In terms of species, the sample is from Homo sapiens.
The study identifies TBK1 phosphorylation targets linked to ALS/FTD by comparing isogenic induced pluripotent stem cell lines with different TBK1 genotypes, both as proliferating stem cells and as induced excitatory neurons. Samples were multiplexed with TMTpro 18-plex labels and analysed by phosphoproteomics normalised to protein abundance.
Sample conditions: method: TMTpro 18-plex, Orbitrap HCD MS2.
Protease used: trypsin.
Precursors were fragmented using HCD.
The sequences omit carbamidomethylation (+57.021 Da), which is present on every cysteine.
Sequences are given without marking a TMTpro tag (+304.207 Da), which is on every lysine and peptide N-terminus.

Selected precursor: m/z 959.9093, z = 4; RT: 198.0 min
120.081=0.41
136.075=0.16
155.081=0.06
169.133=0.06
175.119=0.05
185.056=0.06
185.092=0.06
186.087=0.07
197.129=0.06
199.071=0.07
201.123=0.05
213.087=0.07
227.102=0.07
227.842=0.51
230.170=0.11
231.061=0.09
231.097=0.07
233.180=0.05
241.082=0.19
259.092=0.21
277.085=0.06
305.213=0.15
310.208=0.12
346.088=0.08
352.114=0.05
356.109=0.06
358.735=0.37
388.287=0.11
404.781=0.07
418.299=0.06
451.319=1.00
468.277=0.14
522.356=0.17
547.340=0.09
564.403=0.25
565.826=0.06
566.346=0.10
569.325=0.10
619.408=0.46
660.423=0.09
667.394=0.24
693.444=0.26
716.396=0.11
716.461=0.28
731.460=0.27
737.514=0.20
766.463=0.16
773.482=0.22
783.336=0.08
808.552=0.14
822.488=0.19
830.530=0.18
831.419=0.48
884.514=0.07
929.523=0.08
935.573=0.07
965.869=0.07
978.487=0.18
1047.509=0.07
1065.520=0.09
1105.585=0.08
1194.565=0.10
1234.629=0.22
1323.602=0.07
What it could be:
  YTFDFSEEEDDDADDDDDDNNDLEELK	99%
Modifications: only the fixed ones
Elemental formula: C148[13C]14H232N32[15N]4O71
Precursor mass error: +2.1 ppm
Intensity explained: 39%
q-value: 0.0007
Stretches of unproven order: E9-D22
Peak labels:
Imm-F 120.081
Imm-Y 136.075
whole tag 305.213
internal DDD 346.088
y1 451.319
b1 468.277
y2 564.403
b2 569.325
y3 693.444
b3 716.396
y4 822.488
b4 831.419
y5 935.573
b5 978.487
b6-H2O 1047.509
b6 1065.520
b7 1194.565
b8 1323.602